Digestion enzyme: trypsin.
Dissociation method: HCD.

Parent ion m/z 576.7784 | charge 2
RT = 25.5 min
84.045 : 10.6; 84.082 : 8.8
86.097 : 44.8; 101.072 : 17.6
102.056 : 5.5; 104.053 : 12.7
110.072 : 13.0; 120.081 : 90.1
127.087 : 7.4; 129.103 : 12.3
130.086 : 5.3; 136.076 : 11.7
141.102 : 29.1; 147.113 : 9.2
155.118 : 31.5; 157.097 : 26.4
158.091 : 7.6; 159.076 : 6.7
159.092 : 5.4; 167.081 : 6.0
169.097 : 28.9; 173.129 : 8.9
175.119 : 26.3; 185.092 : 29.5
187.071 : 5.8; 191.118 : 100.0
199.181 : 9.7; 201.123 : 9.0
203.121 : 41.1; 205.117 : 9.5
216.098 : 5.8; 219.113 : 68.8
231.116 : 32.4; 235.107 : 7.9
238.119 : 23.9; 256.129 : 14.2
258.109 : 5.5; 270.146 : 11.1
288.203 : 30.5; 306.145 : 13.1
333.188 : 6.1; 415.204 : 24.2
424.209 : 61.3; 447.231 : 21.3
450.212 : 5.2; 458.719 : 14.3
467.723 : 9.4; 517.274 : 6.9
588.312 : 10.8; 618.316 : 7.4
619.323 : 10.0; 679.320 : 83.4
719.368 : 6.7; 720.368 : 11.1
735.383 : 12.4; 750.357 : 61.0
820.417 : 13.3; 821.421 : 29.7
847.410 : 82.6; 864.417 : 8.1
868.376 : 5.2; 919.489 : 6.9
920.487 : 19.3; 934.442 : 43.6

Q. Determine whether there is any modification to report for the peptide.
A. No reportable modification.

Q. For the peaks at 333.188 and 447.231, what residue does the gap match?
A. The gap comes to 114.043. The residue that fits is asparagine (N), residue mass 114.043.

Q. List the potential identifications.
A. AFSPATMNTGR [very strong, 99%]

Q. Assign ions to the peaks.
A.
a2+ 191.118
F immonium 120.081
y6+ 679.320
y8+ 847.410
b2+ 219.113
y8++ 424.209
y7+ 750.357
y9+ 934.442
internal SP 185.092
internal PA-CO 141.102
internal PA 169.097
internal SP-CO 157.097
y1+ 175.119
y8-H2O++ 415.204
internal SPA-H2O 238.119
y4+ 447.231
y9-H2O++ 458.719
internal SPA 256.129
b3+ 306.145
M immonium 104.053
internal PAT 270.146
y9++ 467.723
internal FS 235.107
y1-NH3+ 158.091
internal TG 159.076
y3+ 333.188
internal SP-H2O 167.081
internal NT 216.098
Apparently also in the isolation window: VMVTTGGTDLR [z=2] - b2+ 231.116, y2+ 288.203, y6+ 618.316, y7+ 719.368, y8+ 820.417, y9+ 919.489